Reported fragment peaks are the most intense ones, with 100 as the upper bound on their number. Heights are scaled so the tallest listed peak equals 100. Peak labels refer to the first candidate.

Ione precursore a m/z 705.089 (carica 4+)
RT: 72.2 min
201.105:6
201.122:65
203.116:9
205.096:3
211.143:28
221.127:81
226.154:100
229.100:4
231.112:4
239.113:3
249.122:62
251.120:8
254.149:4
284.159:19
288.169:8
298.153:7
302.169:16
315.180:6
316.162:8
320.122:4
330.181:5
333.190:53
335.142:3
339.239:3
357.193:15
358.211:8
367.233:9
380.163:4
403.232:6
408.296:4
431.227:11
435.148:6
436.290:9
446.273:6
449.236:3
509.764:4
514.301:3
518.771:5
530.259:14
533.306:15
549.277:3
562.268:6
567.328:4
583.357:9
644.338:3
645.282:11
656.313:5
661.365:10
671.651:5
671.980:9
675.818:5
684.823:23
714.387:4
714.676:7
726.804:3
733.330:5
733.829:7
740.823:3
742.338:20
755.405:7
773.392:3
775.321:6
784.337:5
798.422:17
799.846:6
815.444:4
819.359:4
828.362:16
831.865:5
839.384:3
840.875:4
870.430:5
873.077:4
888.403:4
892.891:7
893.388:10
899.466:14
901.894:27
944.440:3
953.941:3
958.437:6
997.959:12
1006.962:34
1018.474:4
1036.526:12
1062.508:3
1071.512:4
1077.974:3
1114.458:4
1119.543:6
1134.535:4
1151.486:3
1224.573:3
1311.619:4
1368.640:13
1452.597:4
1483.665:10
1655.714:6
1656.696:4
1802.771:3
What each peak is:
333.190,y2
446.273,y3
533.306,y4
661.365,y5
798.422,y6
899.466,y7
1036.526,y8
518.771,y8++
1311.619,y11
656.313,y11++
1368.640,y12
684.823,y12++
1483.665,y13
742.338,y13++
799.846,y14++
1655.714,y15
828.362,y15++
1802.771,y16
901.894,y16++
958.437,y17++
1006.962,y18++
671.651,y18+++
1119.543,y20++
873.077,y23+++
201.122,b2
302.169,b3
449.236,b4
315.180,y2-H2O
316.162,y2-NH3
644.338,y5-NH3
509.764,y8-H2O++
675.818,y12-H2O++
733.330,y13-H2O++
733.829,y13-NH3++
819.359,y15-H2O++
892.891,y16-H2O++
893.388,y16-NH3++
997.959,y18-H2O++
284.159,b3-H2O
431.227,b4-H2O
562.268,b5-H2O
201.105,internal MP-CO
205.096,internal FG
211.143,internal PI
221.127,internal TF-CO
226.154,internal PK
229.100,internal MP
231.112,internal TF-H2O
239.113,internal HT
249.122,internal TF
320.122,internal FGD
339.239,internal KPI
357.193,internal MPK
358.211,internal PIF
380.163,internal TFM
435.148,internal FGDN(deam)
436.290,internal PKPI
530.259,internal PIFGD
583.357,internal PKPIF
645.282,internal PIFGDN(deam)
671.980,y18+++ iso1
Peptide matches: {"TVTFMPKPIFGDN(deam)GSGMHTHQSIWK": 0.99}
Modified residues: deamidation on N13; Theoretical neutral mass: 2816.3414 Da; Share of listed intensity explained: 84%; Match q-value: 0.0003; Order not fixed by the main ion series: T1-V2, P6-K7, S15-M17, W24-K25

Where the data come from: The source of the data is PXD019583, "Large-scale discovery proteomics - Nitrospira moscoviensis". The sample is from Nitrospira moscoviensis. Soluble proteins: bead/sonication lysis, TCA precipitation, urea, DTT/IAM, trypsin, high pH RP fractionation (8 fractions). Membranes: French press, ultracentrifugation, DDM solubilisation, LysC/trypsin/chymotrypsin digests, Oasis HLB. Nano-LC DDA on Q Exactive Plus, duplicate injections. Conditions of this sample: run type: fraction series; strain: M-1; genome: NZ_CP011801.1; material: cells; medium: NOB mineral salts medium with nitrite; setting: membrane bioreactor, steady state; extract: soluble protein fraction, high pH reversed-phase fractionated; fraction: high pH fraction 7. Cleavage enzyme: trypsin.